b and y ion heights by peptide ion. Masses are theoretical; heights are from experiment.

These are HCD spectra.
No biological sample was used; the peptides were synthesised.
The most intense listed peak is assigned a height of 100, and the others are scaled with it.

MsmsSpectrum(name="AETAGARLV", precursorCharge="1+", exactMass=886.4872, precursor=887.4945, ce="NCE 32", mz_array=np.array([201.087, 302.135, 373.172, 430.193, 501.230, 515.330, 586.367, 657.331, 687.415, 770.416]), intensity_array=np.array([9, 13, 11, 21, 21, 9, 16, 72, 100, 21]), annotation=["b2", "b3", "b4", "b5", "b6", "y5", "y6", "b7", "y7", "b8"])

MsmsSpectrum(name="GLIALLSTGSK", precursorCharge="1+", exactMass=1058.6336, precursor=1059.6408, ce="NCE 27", mz_array=np.array([147.113, 284.197, 291.166, 355.234, 392.214, 468.318, 479.246, 581.402, 592.330, 668.434, 705.414, 769.482, 776.451, 826.503, 889.535, 913.535, 1002.619]), intensity_array=np.array([2, 14, 6, 49, 40, 93, 100, 56, 68, 28, 46, 9, 47, 8, 18, 17, 4]), annotation=["y1", "b3", "y3", "b4", "y4", "b5", "y5", "b6", "y6", "b7", "y7", "b8", "y8", "b9", "y9", "b10", "y10"])

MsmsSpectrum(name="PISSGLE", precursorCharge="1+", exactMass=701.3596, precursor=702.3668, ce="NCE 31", mz_array=np.array([148.060, 211.144, 261.145, 298.176, 318.166, 385.208, 405.198, 442.230, 492.230, 555.314]), intensity_array=np.array([25, 64, 28, 100, 19, 34, 25, 74, 36, 31]), annotation=["y1", "b2", "y2", "b3", "y3", "b4", "y4", "b5", "y5", "b6"])

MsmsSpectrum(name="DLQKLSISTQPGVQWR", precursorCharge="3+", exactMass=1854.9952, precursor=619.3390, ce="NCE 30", mz_array=np.array([175.119, 229.118, 357.177, 361.198, 371.703, 485.272, 489.257, 588.325, 598.356, 645.347, 685.388, 742.399, 798.472, 870.458, 885.504, 971.506, 1114.610]), intensity_array=np.array([3, 7, 4, 4, 32, 3, 6, 3, 4, 13, 10, 100, 5, 5, 3, 1, 2]), annotation=["y1", "b2", "b3", "y2", "y6²⁺", "b4", "y3", "y4", "b5", "y5", "b6", "y6", "b7", "y7", "b8", "y8", "b10"])

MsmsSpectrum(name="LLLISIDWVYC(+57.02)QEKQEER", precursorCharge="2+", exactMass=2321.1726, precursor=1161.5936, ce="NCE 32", mz_array=np.array([175.119, 227.175, 304.162, 340.259, 433.204, 453.344, 540.376, 561.263, 635.280, 653.460, 684.814, 689.358, 768.487, 777.854, 818.400, 835.367, 891.909, 935.425, 946.459, 954.566, 991.967, 1048.510, 1053.634, 1105.052, 1106.490, 1269.553, 1368.621, 1554.701, 1669.728, 1782.812, 1869.844, 1889.983, 1982.928]), intensity_array=np.array([11, 87, 12, 75, 8, 10, 13, 13, 5, 2, 3, 16, 8, 21, 11, 12, 9, 33, 13, 4, 29, 22, 2, 6, 33, 100, 50, 52, 79, 21, 58, 2, 10]), annotation=["y1", "b2", "y2", "b3", "y3", "b4", "b5", "y4", "y9²⁺", "b6", "y10²⁺", "y5", "b7", "y11²⁺", "y6", "y12²⁺", "y13²⁺", "y14²⁺", "y7", "b8", "y15²⁺", "y16²⁺", "b9", "y17²⁺", "y8", "y9", "y10", "y11", "y12", "y13", "y14", "b15", "y15"])

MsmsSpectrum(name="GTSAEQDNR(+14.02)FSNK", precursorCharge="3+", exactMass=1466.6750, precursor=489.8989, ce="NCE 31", mz_array=np.array([131.081, 147.113, 159.076, 261.156, 348.188, 390.212, 447.725, 495.256, 511.754, 576.276, 611.794, 655.310, 665.373, 779.416, 894.443, 1022.501, 1151.544]), intensity_array=np.array([38, 10, 35, 8, 4, 26, 10, 4, 33, 60, 50, 100, 1, 8, 10, 8, 4]), annotation=["y2²⁺", "y1", "b2", "y2", "y3", "y6²⁺", "y7²⁺", "y4", "y8²⁺", "y9²⁺", "y10²⁺", "y11²⁺", "y5", "y6", "y7", "y8", "y9"])

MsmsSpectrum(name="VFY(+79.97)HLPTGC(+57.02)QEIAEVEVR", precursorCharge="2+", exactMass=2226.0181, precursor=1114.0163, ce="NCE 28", mz_array=np.array([175.119, 274.187, 403.230, 490.174, 502.298, 627.233, 631.341, 702.378, 740.317, 744.362, 800.904, 815.462, 869.433, 938.417, 944.505, 990.948, 1064.482, 1289.615, 1390.663, 1487.716, 1525.655, 1600.800, 1824.803]), intensity_array=np.array([2, 6, 4, 5, 5, 25, 2, 6, 63, 1, 2, 4, 10, 2, 1, 7, 2, 6, 2, 100, 2, 9, 2]), annotation=["y1", "y2", "y3", "b3", "y4", "b4", "y5", "y6", "b5", "y13²⁺", "y14²⁺", "y7", "y15²⁺", "b7", "y8", "y16²⁺", "y17²⁺", "y11", "y12", "y13", "b12", "y14", "b15"])

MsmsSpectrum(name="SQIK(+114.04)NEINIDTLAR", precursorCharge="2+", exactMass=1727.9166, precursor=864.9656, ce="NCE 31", mz_array=np.array([175.119, 216.098, 246.156, 329.182, 359.240, 460.288, 571.320, 575.315, 685.363, 688.399, 700.878, 757.420, 802.442, 814.405, 915.526, 927.489, 1044.568, 1154.616, 1158.611, 1400.749, 1513.833]), intensity_array=np.array([9, 94, 11, 15, 7, 33, 14, 29, 4, 17, 27, 21, 61, 4, 48, 4, 38, 2, 100, 33, 8]), annotation=["y1", "b2", "y2", "b3", "y3", "y4", "b4", "y5", "b5", "y6", "y11²⁺", "y12²⁺", "y7", "b6", "y8", "b7", "y9", "b9", "y10", "y11", "y12"])